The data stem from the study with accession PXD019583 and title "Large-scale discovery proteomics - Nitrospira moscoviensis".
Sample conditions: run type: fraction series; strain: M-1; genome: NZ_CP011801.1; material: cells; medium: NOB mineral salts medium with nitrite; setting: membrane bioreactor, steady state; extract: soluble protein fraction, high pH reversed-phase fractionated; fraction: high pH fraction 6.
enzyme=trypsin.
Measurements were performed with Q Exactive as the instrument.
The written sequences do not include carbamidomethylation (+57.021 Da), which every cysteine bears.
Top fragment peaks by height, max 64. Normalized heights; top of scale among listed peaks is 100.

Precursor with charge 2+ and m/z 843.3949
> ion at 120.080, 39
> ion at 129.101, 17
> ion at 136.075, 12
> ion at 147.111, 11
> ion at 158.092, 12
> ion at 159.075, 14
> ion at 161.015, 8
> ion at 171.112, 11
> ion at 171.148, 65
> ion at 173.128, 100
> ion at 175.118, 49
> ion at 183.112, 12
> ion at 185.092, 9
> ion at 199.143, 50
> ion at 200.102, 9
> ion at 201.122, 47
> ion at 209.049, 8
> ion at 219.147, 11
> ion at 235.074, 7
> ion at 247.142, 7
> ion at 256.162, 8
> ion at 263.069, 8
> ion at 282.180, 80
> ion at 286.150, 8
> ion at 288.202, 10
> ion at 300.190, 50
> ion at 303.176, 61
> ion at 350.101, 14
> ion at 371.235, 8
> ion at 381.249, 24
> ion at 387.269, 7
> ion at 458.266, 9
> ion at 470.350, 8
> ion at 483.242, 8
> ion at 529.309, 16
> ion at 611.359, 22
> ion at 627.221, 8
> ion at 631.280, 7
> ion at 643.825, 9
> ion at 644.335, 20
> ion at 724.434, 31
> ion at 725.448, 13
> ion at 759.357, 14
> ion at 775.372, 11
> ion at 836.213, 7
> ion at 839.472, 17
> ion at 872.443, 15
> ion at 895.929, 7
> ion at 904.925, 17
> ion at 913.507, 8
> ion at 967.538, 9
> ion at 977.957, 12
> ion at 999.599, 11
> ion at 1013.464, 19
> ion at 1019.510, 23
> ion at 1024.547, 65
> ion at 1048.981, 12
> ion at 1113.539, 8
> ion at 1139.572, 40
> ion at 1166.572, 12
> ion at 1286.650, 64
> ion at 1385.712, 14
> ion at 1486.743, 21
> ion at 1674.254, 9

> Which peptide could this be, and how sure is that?
* VASM(+15.99)DFFLDDASPVR	confident

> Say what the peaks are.
120.080 is F immonium; 158.092 is y1-NH3; 171.112 is b2; 175.118 is y1; 371.235 is y3; 458.266 is y4; 529.309 is y5; 644.335 is y6; 759.357 is y7; 872.443 is y8; 1019.510 is y9; 1166.572 is y10
Likely interfering peptide: VVTVFDGQDLSHVLR/2 at m/z 842.95, with 199.143 is b2; 288.202 is y2; 300.190 is b3; 387.269 is y3; 611.359 is y5; 839.472 is y7; 1024.547 is y9; 1139.572 is y10; 1286.650 is y11; 1385.712 is y12